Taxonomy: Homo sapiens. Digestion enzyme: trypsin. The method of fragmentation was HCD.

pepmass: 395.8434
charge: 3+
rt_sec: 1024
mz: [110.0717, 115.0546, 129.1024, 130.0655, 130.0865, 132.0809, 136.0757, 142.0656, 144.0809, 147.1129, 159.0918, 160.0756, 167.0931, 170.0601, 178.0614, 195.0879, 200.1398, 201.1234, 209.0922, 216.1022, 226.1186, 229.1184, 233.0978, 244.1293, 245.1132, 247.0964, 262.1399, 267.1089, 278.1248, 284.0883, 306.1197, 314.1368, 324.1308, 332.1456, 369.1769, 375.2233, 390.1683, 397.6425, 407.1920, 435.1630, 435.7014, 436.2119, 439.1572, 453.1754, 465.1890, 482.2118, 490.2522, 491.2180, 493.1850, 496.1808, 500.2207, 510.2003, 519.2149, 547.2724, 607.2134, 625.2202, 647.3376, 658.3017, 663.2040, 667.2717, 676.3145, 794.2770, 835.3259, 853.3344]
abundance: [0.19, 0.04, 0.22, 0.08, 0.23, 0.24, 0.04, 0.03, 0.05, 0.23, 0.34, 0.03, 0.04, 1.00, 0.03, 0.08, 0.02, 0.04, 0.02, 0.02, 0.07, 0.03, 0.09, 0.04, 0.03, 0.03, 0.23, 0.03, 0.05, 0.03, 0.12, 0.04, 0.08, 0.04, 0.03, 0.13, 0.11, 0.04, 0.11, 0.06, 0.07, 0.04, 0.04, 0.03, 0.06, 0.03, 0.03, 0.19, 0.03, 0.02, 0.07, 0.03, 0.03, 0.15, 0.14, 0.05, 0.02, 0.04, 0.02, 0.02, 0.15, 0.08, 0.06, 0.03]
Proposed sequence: WQ(+0.98)GHEGDIDK
Confidence: confident, 99%
PTMs: deamidation on Q2
Error: -1.2 ppm
Bond coverage: 9 of 9
Protein match: Beta-1,3-galactosyl-O-glycosyl-glycoprotein beta-1,6-N-acetylglucosaminyltransferase 3 (GCNT3, O95395)
Taxon: Homo sapiens
Neutral mass: 1184.508 Da
Order taken from the database: none
Peak labels: 147.1129 = y1 +K | 262.1399 = y2 +D | 375.2233 = y3 +I | 490.2522 = y4 +D | 547.2724 = y5 +G | 676.3145 = y6 +E | 407.1920 = y7(2+) +H | 435.7014 = y8(2+) +G | 500.2207 = y9(2+) +Q(+0.98) | 129.1024 = y1-H2O | 130.0865 = y1-NH3 | 244.1293 = y2-H2O | 245.1132 = y2-NH3 | 658.3017 = y6-H2O | 491.2180 = y9-H2O(2+) | 493.1850 = b4-NH3 | 247.0964 = b4-NH3(2+) | 794.2770 = b7-NH3 | 397.6425 = b7-NH3(2+) | 390.1683 = p-NH3(3+) | 167.0931 = GH-CO internal | 195.0879 = GH internal | 201.1234 = DI-CO internal | 229.1184 = DI internal | 267.1089 = HE internal | 324.1308 = Q(+0.98)GH internal | 439.1572 = HEGD internal | 453.1754 = Q(+0.98)GHE internal | 110.0717 = imm. H | 159.0918 = imm. W